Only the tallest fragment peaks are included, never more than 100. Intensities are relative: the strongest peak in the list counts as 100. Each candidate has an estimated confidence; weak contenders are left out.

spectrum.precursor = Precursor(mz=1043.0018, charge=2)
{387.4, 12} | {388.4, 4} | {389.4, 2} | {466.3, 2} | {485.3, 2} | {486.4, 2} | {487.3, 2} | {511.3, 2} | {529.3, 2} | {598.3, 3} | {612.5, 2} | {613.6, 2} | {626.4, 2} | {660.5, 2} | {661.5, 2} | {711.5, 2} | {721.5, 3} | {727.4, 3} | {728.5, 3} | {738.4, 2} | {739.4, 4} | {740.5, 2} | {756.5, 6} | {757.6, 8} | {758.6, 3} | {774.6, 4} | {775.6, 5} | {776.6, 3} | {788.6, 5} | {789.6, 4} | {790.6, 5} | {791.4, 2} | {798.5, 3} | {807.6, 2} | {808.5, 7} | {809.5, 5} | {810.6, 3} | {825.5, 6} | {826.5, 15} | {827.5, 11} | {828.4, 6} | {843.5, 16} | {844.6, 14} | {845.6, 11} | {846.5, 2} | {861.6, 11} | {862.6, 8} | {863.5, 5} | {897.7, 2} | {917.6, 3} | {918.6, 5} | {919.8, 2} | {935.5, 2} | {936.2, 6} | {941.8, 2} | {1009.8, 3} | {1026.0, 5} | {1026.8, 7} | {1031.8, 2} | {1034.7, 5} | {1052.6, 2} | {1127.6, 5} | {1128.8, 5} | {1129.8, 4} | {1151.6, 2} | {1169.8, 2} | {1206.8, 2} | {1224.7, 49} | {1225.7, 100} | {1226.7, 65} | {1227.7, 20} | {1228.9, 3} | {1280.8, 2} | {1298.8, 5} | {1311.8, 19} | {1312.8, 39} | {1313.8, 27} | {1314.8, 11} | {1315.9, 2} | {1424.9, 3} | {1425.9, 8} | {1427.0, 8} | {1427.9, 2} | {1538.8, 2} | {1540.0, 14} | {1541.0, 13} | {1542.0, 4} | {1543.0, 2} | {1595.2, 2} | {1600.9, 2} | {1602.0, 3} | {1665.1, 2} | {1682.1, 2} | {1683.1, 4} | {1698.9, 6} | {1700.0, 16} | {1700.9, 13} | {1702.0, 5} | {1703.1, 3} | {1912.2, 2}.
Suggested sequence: SEGSSVNLSPPLEQC[+71.0371]VPDR - 90%
Formula: C86H141N25O33S
Theoretical neutral mass: 2083.9844 Da
Error: +2.2 ppm
Matched intensity: 23%
Bonds covered: 9 of 18
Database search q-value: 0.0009
Protein match: Prothrombin (F2, P00734)
Protein's organism: Homo sapiens
Residues the ladder does not order: S1-V6, P11-L12, C15-V16, P17-R19
Matched peaks:
- y3, 387.4
- y5, 660.5
- y6, 788.6
- y7, 917.6
- y9, 1127.6
- y10, 1224.7
- y11, 1311.8
- y12, 1424.9
- y13, 1538.8
- b8, 774.6
- b9, 861.6
- b14, 1425.9
- b16, 1698.9
- b8-H2O, 756.5
- b8-NH3, 757.6
- b9-H2O, 843.5
- y3 isotope, 388.4
- b8-NH3 isotope, 758.6
- b14 isotope, 1427.0

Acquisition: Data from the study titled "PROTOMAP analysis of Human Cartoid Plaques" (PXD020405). Species: Homo sapiens. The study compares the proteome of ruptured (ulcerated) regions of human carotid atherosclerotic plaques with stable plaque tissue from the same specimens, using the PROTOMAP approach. Experimental condition: material: carotid atherosclerotic plaque tissue; clinical group: carotid atherosclerosis; method: SDS-PAGE in-gel tryptic digest, label-free LC-MS/MS; fraction: gel band 6. Digestion of the proteins employed trypsin. Fragmentation type: CID. MS2 resolution: low (0.5 m/z tolerance).